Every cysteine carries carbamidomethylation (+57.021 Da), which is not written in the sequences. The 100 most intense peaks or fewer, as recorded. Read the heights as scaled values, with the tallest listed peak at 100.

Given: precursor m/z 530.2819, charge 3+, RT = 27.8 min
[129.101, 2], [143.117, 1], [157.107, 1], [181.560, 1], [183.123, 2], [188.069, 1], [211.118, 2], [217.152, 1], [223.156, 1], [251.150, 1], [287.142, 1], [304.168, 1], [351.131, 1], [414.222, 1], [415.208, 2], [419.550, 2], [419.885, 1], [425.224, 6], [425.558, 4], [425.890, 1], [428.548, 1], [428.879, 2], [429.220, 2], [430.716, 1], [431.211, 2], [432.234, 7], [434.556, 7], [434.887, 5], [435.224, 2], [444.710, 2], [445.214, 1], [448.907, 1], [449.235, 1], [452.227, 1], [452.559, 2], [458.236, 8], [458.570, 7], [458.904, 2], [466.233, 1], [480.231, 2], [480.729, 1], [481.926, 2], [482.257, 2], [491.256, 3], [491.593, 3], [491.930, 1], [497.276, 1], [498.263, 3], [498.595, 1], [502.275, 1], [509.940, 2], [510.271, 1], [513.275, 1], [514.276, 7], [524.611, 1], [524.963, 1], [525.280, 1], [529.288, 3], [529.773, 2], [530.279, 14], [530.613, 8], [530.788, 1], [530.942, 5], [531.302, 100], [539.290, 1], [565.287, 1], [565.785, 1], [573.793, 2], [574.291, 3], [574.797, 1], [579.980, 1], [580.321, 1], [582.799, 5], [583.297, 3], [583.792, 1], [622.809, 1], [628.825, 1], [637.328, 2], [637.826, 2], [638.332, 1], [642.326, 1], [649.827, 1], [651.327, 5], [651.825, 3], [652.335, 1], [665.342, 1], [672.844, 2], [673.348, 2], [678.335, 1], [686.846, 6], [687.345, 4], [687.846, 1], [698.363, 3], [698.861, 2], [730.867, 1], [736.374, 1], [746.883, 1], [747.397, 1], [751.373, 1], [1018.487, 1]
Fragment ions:
  217.152 y2 +VV
  730.867 y13++
  539.290 b9++
  582.799 b10++ +S
  651.327 b11++ +H
  686.846 b12++ +A
  736.374 b13++ +V
  573.793 b10-H2O++
  574.291 b10-NH3++
  642.326 b11-H2O++
  678.335 b12-NH3++
  524.611 prec-NH3+++
  530.279 prec+++
  530.613 prec+++ iso1
  574.797 b10-NH3++ iso1
  583.297 b10++ iso1
  651.825 b11++ iso1
  687.345 b12++ iso1
  687.846 b12++ iso2
ID: KDCHLARVPSHAVV
Estimated confidence: high
Mods: only the fixed ones | Monoisotopic mass: 1587.8304 Da | Precursor mass error: -4.1 ppm | Share of listed intensity explained: 19% | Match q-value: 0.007 | Source protein: Lactotransferrin (LTF, P02788) | Species: Homo sapiens | Observed mass: 1587.824 Da | Order not fixed by the main ion series: D2-P9

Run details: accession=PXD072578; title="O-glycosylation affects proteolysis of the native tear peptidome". Organism of origin: Homo sapiens. Recorded for this sample: material: tear fluid; extract: endogenous peptides (10 kDa filtrate). Protease treatment was omitted before the peptides were measured. For these measurements the instrument was Orbitrap Eclipse and fragmentation was done by HCD.